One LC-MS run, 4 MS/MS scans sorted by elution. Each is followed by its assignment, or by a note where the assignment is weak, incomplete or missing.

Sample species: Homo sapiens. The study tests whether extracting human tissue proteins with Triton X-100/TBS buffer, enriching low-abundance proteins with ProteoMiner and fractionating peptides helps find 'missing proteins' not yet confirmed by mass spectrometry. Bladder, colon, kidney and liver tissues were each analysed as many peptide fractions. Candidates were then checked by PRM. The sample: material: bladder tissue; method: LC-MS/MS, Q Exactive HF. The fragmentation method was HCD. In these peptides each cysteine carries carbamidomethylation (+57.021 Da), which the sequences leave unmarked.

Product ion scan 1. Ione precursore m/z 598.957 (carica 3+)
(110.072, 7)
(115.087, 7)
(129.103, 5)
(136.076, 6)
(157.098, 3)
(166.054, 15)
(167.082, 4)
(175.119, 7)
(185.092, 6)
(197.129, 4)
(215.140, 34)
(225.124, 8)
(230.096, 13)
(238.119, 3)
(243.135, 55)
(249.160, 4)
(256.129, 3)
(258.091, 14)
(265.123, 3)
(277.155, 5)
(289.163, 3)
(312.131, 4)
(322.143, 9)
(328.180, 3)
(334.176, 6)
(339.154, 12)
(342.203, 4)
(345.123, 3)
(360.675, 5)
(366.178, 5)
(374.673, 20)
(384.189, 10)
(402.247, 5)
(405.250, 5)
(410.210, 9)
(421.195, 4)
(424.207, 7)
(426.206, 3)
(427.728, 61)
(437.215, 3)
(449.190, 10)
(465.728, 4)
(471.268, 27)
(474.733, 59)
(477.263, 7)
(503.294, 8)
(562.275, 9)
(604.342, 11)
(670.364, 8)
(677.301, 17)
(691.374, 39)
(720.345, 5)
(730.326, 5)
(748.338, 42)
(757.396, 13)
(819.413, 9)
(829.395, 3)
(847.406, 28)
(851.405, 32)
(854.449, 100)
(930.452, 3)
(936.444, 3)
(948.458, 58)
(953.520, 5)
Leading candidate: SSHHLDAVPCSTTINR 99%
Identified fragments:
175.119 → y1
289.163 → y2
402.247 → y3
503.294 → y4
604.342 → y5
691.374 → y6
851.405 → y7
426.206 → y7++
948.458 → y8
474.733 → y8++
312.131 → b3
449.190 → b4
562.275 → b5
677.301 → b6
339.154 → b6++
748.338 → b7
374.673 → b7++
847.406 → b8
424.207 → b8++
930.452 → y8-H2O
465.728 → y8-H2O++
730.326 → b7-H2O
829.395 → b8-H2O
421.195 → a4
720.345 → a7
819.413 → a8
197.129 → internal VP
215.140 → internal TI
230.096 → internal PC-CO
258.091 → internal PC
345.123 → internal PCS
366.178 → internal HLD
437.215 → internal HLDA
110.072 → immonium H

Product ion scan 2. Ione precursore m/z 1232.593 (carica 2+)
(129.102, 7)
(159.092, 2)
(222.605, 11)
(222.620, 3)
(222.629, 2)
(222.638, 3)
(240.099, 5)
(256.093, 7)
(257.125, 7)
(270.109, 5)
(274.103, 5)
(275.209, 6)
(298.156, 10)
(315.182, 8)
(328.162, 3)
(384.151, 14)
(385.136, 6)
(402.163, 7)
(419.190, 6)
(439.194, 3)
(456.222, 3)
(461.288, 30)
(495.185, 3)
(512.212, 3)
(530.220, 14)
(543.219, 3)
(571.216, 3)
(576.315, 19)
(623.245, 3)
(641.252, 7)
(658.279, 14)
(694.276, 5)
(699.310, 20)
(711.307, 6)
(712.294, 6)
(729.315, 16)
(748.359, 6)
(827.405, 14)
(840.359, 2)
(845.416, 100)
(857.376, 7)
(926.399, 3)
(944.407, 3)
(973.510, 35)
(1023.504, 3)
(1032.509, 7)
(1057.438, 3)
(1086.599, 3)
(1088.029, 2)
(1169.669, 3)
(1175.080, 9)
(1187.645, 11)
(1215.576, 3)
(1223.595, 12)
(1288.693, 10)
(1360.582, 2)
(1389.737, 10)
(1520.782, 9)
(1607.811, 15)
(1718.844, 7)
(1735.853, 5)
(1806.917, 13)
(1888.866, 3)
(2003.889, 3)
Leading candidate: N(+0.98)GTQQQAQSMTTTIKPGDDWKK 99%
Identified fragments:
275.209 → y2
461.288 → y3
576.315 → y4
748.359 → y6
845.416 → y7
973.510 → y8
1086.599 → y9
1187.645 → y10
1288.693 → y11
1389.737 → y12
1520.782 → y13
1607.811 → y14
1806.917 → y16
1175.080 → y21++
274.103 → b3
402.163 → b4
530.220 → b5
658.279 → b6
729.315 → b7
857.376 → b8
944.407 → b9
1888.866 → b18
2003.889 → b19
129.102 → y1-H2O
827.405 → y7-H2O
1718.844 → y15-NH3
1023.504 → y18-NH3++
256.093 → b3-H2O
384.151 → b4-H2O
385.136 → b4-NH3
512.212 → b5-H2O
641.252 → b6-NH3
711.307 → b7-H2O
712.294 → b7-NH3
926.399 → b9-H2O
1057.438 → b10-H2O
1360.582 → b13-H2O
1223.595 → precursor-H2O++
257.125 → internal QQ
270.109 → internal PGD
315.182 → internal WK
328.162 → internal QQA
456.222 → internal QQQA
571.216 → internal PGDDW
699.310 → internal PGDDWK
159.092 → immonium W

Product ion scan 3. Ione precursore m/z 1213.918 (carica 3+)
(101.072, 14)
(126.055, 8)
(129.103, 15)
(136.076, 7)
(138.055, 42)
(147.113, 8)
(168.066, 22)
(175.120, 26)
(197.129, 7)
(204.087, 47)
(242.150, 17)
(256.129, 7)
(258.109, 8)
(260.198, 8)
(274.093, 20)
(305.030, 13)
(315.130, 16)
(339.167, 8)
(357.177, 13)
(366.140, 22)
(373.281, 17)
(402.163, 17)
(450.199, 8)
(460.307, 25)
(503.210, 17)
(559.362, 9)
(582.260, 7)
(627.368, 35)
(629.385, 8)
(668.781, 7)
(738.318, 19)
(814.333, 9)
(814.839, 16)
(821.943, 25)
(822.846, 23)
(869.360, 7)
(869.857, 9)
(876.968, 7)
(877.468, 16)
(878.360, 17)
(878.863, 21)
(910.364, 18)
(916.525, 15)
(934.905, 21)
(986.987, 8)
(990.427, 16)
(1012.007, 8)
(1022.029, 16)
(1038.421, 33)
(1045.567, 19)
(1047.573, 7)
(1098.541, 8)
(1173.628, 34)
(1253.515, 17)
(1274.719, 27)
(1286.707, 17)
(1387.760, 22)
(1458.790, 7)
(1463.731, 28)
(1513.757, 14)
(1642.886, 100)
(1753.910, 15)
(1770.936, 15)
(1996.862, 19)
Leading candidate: SSSPNHQGDGASQTSGEQIQPSATIQETQQWLLK as its M+1 isotope 90%
Identified fragments:
147.113 → y1
260.198 → y2
373.281 → y3
559.362 → y4
916.525 → y7
1045.567 → y8
1173.628 → y9
1286.707 → y10
1387.760 → y11
1458.790 → y12
1642.886 → y14
821.943 → y14++
1770.936 → y15
738.318 → b7
910.364 → b9
1038.421 → b11
1253.515 → b13
814.333 → b17++
878.360 → b18++
934.905 → b19++
1996.862 → b20
129.103 → y1-H2O
1753.910 → y15-NH3
876.968 → y15-H2O++
877.468 → y15-NH3++
668.781 → b14-H2O++
869.360 → b18-H2O++
869.857 → b18-NH3++
990.427 → b20-NH3++
242.150 → internal QI
256.129 → internal PSA
258.109 → internal EQ
315.130 → internal GEQ
357.177 → internal PSAT
402.163 → internal SGEQ
101.072 → immonium Q
814.839 → b17++ isotope
878.863 → b18++ isotope

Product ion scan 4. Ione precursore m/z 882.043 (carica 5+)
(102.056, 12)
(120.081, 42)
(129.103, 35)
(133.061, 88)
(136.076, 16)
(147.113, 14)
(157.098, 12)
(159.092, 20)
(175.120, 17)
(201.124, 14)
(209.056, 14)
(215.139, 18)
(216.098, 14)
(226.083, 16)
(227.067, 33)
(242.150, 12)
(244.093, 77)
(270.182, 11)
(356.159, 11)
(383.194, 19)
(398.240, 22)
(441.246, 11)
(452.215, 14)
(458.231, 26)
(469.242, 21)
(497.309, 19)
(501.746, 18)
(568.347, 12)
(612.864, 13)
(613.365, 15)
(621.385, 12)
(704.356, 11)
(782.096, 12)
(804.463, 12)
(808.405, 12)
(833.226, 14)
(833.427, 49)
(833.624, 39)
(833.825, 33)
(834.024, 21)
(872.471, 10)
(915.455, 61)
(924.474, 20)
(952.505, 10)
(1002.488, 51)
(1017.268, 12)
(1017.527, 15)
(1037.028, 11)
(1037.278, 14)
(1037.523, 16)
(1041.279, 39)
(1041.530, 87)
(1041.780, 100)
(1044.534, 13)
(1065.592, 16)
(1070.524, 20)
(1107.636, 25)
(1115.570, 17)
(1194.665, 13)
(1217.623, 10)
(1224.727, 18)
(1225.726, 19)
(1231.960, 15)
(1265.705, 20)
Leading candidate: DQPSGNLPFLKPDDIQYFDKLLVDVDESTLSPEEQKER as its M+1 isotope 60%
Identified fragments:
175.120 → y1
915.455 → y7
458.231 → y7++
1002.488 → y8
501.746 → y8++
1115.570 → y9
1231.960 → y31+++
833.226 → y36^5
244.093 → b2
226.083 → b2-H2O
227.067 → b2-NH3
216.098 → a2
356.159 → internal PSGN
469.242 → internal PSGNL
102.056 → immonium E
120.081 → immonium F
136.076 → immonium Y
833.427 → y36^5 isotope
833.624 → y36^5 2nd isotope
833.825 → y36^5 3rd isotope